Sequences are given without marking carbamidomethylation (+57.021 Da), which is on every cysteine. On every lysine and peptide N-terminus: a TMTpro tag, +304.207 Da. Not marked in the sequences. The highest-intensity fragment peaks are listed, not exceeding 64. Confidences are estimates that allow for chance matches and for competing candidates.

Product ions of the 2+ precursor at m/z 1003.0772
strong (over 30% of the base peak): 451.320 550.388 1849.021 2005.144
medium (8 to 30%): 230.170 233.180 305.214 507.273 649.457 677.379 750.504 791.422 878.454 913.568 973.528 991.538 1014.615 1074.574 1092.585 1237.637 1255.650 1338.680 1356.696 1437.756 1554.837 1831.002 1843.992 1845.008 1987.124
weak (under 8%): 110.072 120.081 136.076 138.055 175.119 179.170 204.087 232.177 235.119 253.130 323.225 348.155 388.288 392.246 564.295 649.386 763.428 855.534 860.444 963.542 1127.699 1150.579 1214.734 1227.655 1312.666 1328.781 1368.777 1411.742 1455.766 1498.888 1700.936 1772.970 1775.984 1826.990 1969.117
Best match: SDGLNSLTYTVVK [confident, 99%]
Mods: only the fixed ones
Formula: C77[13C]14H151N17[15N]4O28
Bond coverage: 12 of 12
Protein: Beta-1,4-galactosyltransferase (B4GALT1, A0A9F2NIJ0)
Protein positions: 309-321
Order taken from the database: none
Fragment assignments: immonium Y = 136.076, intact tag = 305.214, b1 = 392.246, y1 = 451.320, b2 = 507.273, y2 = 550.388, b3 = 564.295, a4 = 649.386, y3 = 649.457, b4 = 677.379, y4 = 750.504, a5 = 763.428, b5 = 791.422, b6-H2O = 860.444, b6 = 878.454, y5 = 913.568, a7 = 963.542, b7-H2O = 973.528, b7 = 991.538, y6 = 1014.615, b8-H2O = 1074.574, b8 = 1092.585, y7 = 1127.699, y8 = 1214.734, a9 = 1227.655, b9-H2O = 1237.637, b9 = 1255.650, y9 = 1328.781, b10-H2O = 1338.680, b10 = 1356.696, b11-H2O = 1437.756, b11 = 1455.766, y11 = 1498.888, b12 = 1554.837, precursor = 2005.144

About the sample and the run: This sample is of Python bivittatus origin. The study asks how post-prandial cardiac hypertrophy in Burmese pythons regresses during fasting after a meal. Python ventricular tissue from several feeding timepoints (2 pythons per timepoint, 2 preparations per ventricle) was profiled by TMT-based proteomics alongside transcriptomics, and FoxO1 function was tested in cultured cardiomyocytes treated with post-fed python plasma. Sample conditions: material: heart ventricle tissue; mixed: pooled feeding timepoints (TMT multiplex). The peptides result from digestion with trypsin. Spectra were acquired on Q Exactive HF-X. Charge deconvolution was applied to those fragments whose charge was readable.